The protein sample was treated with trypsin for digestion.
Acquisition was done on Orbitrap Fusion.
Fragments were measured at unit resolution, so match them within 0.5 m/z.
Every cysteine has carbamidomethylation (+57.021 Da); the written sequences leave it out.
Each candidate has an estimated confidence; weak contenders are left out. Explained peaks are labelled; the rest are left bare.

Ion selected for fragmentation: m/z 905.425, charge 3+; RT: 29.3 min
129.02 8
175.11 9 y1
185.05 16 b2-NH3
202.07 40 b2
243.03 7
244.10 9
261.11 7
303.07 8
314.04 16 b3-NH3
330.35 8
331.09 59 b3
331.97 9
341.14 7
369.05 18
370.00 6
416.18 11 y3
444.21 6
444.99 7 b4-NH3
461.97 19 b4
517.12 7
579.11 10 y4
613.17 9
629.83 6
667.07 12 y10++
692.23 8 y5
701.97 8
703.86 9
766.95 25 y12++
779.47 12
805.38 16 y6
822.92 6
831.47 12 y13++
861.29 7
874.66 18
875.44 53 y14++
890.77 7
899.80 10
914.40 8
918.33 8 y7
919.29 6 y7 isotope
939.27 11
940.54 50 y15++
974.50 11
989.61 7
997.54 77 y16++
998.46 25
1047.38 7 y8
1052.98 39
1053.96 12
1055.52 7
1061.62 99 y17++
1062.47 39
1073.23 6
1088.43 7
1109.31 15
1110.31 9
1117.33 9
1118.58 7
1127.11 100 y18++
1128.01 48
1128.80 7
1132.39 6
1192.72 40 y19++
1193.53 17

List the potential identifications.
1. SNEMMQNMSEAEREEIILYLQR, confident

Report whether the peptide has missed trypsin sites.
No cut occurred after R13, so the count is 1.

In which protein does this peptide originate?
RE70822p (BAG2, Q9VUQ1, Drosophila melanogaster), residues 114 to 135; number of other genes with the same peptide: 2.

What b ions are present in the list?
b2, b3 and b4.

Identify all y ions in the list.
y1, y3, y4, y5, y6, y7, y8, y10, y12, y13, y14, y15, y16, y17, y18 and y19.